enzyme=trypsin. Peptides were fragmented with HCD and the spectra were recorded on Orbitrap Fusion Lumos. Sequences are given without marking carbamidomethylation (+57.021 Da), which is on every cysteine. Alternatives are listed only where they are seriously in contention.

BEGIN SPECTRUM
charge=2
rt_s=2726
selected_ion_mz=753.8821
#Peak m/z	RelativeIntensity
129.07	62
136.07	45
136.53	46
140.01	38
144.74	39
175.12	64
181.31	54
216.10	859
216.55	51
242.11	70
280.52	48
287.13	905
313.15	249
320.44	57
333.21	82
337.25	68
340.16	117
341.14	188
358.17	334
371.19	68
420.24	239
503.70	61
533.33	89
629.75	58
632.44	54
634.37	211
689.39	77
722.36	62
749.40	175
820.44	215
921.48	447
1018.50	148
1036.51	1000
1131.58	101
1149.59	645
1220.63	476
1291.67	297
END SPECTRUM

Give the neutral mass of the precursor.
1505.750 Da, i.e. (m/z − 1.00728) × 2.

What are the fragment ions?
333.21 -> y3+ +SVK | 420.24 -> y4+ +S | 533.33 -> y5+ +I | 634.37 -> y6+ +T | 749.40 -> y7+ +N(+0.98) | 820.44 -> y8+ +A | 921.48 -> y9+ +T | 1036.51 -> y10+ +D | 1149.59 -> y11+ +L | 1220.63 -> y12+ +A | 1291.67 -> y13+ +A | 216.10 -> b2+ +TN | 287.13 -> b3+ +A | 358.17 -> b4+ +A | 1018.50 -> y10-H2O+ | 1131.58 -> y11-H2O+ | 340.16 -> b4-H2O+ | 341.14 -> b4-NH3+ | 371.19 -> int AALD

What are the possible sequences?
{"TNAALDTAN(+0.98)TISSVK": 0.99}

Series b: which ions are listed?
b2, b3 and b4.

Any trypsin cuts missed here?
None were missed.

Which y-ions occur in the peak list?
y3, y4, y5, y6, y7, y8, y9, y10, y11, y12 and y13.

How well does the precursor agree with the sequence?
The deviation from the calculated m/z of 753.8859 is -5.1 ppm.